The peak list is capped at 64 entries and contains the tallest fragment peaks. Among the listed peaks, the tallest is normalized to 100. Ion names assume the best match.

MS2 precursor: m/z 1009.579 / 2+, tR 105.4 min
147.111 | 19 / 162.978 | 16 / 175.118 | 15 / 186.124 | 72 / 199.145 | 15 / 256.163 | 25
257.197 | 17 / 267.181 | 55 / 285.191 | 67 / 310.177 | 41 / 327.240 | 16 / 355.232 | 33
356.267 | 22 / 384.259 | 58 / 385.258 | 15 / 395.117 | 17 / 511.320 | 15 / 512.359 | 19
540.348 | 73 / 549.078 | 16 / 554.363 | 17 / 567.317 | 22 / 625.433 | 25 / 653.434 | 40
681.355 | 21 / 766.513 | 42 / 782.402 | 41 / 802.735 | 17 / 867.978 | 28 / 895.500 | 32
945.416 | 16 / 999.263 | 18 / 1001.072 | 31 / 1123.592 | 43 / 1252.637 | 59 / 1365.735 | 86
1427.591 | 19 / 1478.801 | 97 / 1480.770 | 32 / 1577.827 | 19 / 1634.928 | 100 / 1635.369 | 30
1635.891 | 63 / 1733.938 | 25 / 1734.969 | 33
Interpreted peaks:
147.11 y1 +K
310.18 y2 +Y
567.32 y4 +KE
681.36 y5 +N
782.40 y6 +T
895.50 y7 +L
1123.59 y9 +DL
1252.64 y10 +E
1365.74 y11 +I
1478.80 y12 +L
1634.93 y14 +GV
1733.94 y15 +V
186.12 b2 +GK
285.19 b3 +V
384.26 b4 +V
540.35 b6 +GV
653.43 b7 +L
766.51 b8 +I
267.18 b3-H2O
257.20 a3
356.27 a4
1001.07 precursor-NH3++
199.15 internal VV
256.16 internal VVG
327.24 internal KVV
355.23 internal VVGV
Proposed sequence: GKVVGVLIEDLLTNKEYK (confident)
Matched intensity: 73% | Backbone bonds with an ion: 13 of 17 | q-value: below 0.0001 | Protein's organism: Bacillus atrophaeus | Order taken from the database: G1-K2, G5-V6, D10-L11, K15-E16

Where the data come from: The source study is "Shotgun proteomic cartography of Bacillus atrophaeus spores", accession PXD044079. In terms of species, the sample is from Bacillus atrophaeus ATCC 9372. Sample conditions: strain: ATCC 9372; material: spores; extract: SDS-PAGE single band, trypsin digest. Enzymatic digestion was performed using trypsin. Data were collected on Q Exactive HF.